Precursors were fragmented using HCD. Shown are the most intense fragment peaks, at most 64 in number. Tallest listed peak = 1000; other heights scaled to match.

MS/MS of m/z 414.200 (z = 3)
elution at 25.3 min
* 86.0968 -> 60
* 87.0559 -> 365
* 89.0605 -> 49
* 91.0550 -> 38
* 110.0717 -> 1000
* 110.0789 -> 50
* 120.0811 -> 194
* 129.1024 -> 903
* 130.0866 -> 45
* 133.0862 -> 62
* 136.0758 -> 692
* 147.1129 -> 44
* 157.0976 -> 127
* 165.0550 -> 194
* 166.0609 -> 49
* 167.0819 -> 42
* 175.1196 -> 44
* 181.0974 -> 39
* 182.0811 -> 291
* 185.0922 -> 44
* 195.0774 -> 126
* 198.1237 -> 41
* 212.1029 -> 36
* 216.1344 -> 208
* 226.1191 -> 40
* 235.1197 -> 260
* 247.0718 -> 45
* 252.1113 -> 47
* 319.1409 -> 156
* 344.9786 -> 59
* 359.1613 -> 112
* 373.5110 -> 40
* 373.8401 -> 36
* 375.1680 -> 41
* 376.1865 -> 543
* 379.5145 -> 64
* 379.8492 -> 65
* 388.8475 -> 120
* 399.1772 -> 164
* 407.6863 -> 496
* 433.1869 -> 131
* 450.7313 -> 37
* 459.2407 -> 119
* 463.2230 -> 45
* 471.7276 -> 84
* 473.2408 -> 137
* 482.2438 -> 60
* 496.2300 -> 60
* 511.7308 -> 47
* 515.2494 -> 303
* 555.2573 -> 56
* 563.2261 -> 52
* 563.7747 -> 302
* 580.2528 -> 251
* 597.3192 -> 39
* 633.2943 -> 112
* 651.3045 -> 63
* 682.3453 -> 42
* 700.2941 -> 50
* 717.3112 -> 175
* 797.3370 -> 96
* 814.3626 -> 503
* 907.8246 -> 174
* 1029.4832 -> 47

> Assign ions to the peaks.
182.0811 -> y1 +Y, 319.1409 -> y2 +H, 433.1869 -> y3 +N, 580.2528 -> y4 +F, 717.3112 -> y5 +H, 359.1613 -> y5^2+, 814.3626 -> y6 +P, 407.6863 -> y6^2+, 471.7276 -> y7^2+ +K, 1029.4832 -> y8 +S, 515.2494 -> y8^2+, 563.7747 -> y9^2+ +P, 376.1865 -> y9^3+, 212.1029 -> b2 +NP, 563.2261 -> y4-17, 797.3370 -> y6-17, 399.1772 -> y6-17^2+, 463.2230 -> y7-17^2+, 555.2573 -> y9-17^2+, 195.0774 -> b2-17, 87.0559 -> a1, 157.0976 -> int PS-28, 167.0819 -> int PS-18, 185.0922 -> int PS, 198.1237 -> int SK-18, 216.1344 -> int SK, 235.1197 -> int PH, 252.1113 -> int NH, 496.2300 -> int PHFN, 633.2943 -> int PHFNH, 110.0717 -> imm(H), 120.0811 -> imm(F), 136.0758 -> imm(Y)

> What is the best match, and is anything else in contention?
NPSKPHFNHY
Probability correct: 0.99